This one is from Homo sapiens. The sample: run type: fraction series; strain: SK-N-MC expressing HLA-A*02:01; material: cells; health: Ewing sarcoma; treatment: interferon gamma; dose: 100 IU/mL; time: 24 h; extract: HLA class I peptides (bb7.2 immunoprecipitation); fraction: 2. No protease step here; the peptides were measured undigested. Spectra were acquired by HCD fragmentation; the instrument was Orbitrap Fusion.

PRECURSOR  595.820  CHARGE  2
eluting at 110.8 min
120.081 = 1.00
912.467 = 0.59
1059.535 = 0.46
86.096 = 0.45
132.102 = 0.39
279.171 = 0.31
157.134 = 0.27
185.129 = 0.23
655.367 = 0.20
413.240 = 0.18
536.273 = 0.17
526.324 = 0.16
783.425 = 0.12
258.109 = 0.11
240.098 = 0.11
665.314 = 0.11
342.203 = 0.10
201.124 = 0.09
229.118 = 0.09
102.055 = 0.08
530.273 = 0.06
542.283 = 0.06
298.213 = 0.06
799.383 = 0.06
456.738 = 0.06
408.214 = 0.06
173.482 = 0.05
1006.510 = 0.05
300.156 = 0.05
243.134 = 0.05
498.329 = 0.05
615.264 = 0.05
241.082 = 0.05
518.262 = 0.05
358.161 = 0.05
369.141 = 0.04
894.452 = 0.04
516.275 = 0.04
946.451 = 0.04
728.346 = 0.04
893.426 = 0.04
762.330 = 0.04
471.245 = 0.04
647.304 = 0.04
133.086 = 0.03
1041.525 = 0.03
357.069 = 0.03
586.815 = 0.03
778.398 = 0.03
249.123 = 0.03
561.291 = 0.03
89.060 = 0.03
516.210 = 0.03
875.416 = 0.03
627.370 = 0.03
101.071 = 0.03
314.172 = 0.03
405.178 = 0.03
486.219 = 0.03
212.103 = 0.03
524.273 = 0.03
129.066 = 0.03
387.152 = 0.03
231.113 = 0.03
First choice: ALLDLEQEFL (almost certain, 99%)
Calculated mass: 1189.6231 Da
Share of listed intensity explained: 87%
Bond coverage: 8 of 9
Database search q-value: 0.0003
Protein: Gamma-tubulin complex component 4 (TUBGCP4, Q9UGJ1)
Species: Homo sapiens
Precursor neutral mass: 1189.625 Da
Fragment assignments:
ion	m/z
immonium L/I	86.096
immonium Q	101.071
immonium E	102.055
immonium F	120.081
y1	132.102
a2	157.134
b2	185.129
LD-CO internal	201.124
LD internal	229.118
EQ-H2O internal	240.098
LE internal	243.134
EQ internal	258.109
y2	279.171
b3	298.213
LLD internal	342.203
DLE internal	358.161
EQE-H2O internal	369.141
EQE internal	387.152
QEF internal	405.178
y3	408.214
b4	413.240
LDLE internal	471.245
DLEQ internal	486.219
a5	498.329
y4-H2O	518.262
b5	526.324
y4	536.273
precursor-H2O²⁺	586.815
a6	627.370
y5-H2O	647.304
b6	655.367
y5	665.314
y6	778.398
b7	783.425
y7-H2O	875.416
y7	893.426
b8-H2O	894.452
b8	912.467
y8	1006.510
b9-H2O	1041.525
b9	1059.535